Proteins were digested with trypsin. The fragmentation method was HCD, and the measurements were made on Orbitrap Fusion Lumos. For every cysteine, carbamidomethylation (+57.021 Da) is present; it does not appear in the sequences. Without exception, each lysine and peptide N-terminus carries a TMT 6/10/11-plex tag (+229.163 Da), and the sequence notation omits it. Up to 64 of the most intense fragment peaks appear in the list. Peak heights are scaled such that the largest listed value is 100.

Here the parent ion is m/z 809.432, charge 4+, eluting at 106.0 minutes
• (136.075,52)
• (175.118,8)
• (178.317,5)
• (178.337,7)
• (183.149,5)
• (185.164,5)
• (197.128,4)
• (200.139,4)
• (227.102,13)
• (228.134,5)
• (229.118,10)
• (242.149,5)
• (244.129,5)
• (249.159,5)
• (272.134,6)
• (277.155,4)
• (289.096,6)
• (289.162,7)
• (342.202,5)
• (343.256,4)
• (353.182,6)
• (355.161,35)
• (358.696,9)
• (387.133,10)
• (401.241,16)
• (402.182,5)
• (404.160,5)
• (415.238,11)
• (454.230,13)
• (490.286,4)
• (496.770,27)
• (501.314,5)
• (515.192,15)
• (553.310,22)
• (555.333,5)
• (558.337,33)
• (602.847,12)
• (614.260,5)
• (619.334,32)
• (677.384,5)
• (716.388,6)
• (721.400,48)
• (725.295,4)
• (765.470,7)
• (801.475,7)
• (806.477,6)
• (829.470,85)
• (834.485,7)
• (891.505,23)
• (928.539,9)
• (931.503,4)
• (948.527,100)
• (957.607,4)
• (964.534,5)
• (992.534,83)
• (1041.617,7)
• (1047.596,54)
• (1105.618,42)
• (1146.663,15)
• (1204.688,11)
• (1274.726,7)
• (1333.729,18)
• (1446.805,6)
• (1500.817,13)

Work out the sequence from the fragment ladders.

A precursor at m/z 809.432 with charge 4+ means a neutral mass of 3233.699 Da.

The y series is read from the C-terminus and starts from water plus a proton (19.018):
y1 175.118: +156.100 = R
y2 289.162: +114.044 = N
y4 501.314: +212.152 = a gap that could be L/I + V
y5 558.337: +57.023 = G
y6 721.400: +163.063 = Y
y7 834.485: +113.085 = L/I
y8 891.505: +57.020 = G
y9 948.527: +57.022 = G
y10 1047.596: +99.069 = V
y11 1146.663: +99.067 = V
y12 1274.726: +128.063 = Q
y14 1500.817: +226.091 = a gap that could be E + P
From the end of the y ladder to the whole peptide (MH+): 1733.89 = residues not identified by this step

The b ladder begins at 1.007 (a proton) and is read from the N-terminus:
b1 343.256: +342.249 = L/I with the terminal +229.16
b2 490.286: +147.030 = M(+15.99)
b3 619.334: +129.048 = E
b4 716.388: +97.054 = P
b5 829.470: +113.082 = L/I
b6 992.534: +163.064 = Y
b7 1105.618: +113.084 = L/I
b8 1204.688: +99.070 = V
b9 1333.729: +129.041 = E
b10 1446.805: +113.076 = L/I

The complement of y 1500.817 lies 288.09 from b 1446.805: a gap that could be C(+57.02) + Q

The steps fix LM(+15.99)EPLYLVEL<gap 288.09><gap 226.091>QVVGGLYG<gap 212.152>NR, where a mass stands for residues that they leave open. Read L as L or I.

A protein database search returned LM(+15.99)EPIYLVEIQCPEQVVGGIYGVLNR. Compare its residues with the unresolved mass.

- QC(+57.02): calculated 288.089, observed 288.09
- PE: calculated 226.095, observed 226.091
- VL: calculated 212.152, observed 212.152
Its calculated mass is 3233.703 Da, and the precursor gives 3233.699.

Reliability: 99%
Interpreted peaks:
* 175.118 = y1
* 289.162 = y2
* 501.314 = y4
* 558.337 = y5
* 721.400 = y6
* 834.485 = y7
* 891.505 = y8
* 948.527 = y9
* 1047.596 = y10
* 1146.663 = y11
* 1274.726 = y12
* 1500.817 = y14
* 343.256 = b1
* 490.286 = b2
* 619.334 = b3
* 716.388 = b4
* 829.470 = b5
* 992.534 = b6
* 1105.618 = b7
* 1204.688 = b8
* 1333.729 = b9
* 1446.805 = b10
* 272.134 = y2-NH3
* 931.503 = y9-NH3
* 555.333 = b3-CH4SO
* 765.470 = b5-CH4SO
* 928.539 = b6-CH4SO
* 1041.617 = b7-CH4SO
* 801.475 = a5
* 964.534 = a6
* 200.139 = int(QV-CO)
* 227.102 = int(EP)
* 228.134 = int(QV)
* 229.118 = int(VE)
* 242.149 = int(IQ)
* 249.159 = int(IY-CO)
* 277.155 = int(IY)
* 289.096 = int(QC)
* 342.202 = int(LVE)
* 355.161 = int(PEQ)
* 387.133 = int(CPE)
* 402.182 = int(IQC)
* 454.230 = int(PEQV)
* 515.192 = int(QCPE)
* 136.075 = imm(Y)